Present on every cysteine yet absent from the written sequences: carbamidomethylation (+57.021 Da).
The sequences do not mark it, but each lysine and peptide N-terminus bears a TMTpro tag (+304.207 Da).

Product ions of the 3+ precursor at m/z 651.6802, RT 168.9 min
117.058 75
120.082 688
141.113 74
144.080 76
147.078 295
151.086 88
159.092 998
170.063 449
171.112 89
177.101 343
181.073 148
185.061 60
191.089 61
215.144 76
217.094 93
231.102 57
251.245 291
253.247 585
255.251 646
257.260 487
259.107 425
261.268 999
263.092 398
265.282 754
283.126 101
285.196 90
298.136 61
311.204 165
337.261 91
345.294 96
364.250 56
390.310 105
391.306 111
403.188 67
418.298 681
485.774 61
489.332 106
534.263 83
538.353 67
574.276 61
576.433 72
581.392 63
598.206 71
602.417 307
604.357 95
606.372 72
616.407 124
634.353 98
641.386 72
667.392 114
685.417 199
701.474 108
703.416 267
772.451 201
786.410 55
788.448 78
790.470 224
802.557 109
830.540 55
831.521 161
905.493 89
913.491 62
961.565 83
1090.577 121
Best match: IPTSSVAGFDELVWQ (highly likely, 90%)
PTMs: only the fixed ones | Formula: C84[13C]7H138N18[15N]2O27 | Precursor mass error: -1.4 ppm | Intensity explained: 27% | Cleavages seen: 4 of 14 | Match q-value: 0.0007 | Protein: Protein arginine methyltransferase NDUFAF7 (Ndufaf7, A0A9J7GFV5) | Position in protein: 446-460 | Organism: Cricetulus griseus | Observed mass: 1952.019 Da | Order taken from the database: P2-T3, V6-W14
Fragment ions: imm. F = 120.082; y1 = 147.078; imm. W = 159.092; a1 = 390.310; b1 = 418.298; b3 = 616.407; b4-H2O = 685.417; b5-H2O = 772.451; b5 = 790.470

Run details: Source species: Cricetulus griseus. The protease used was trypsin. The experiment used timsTOF Pro as its mass spectrometer.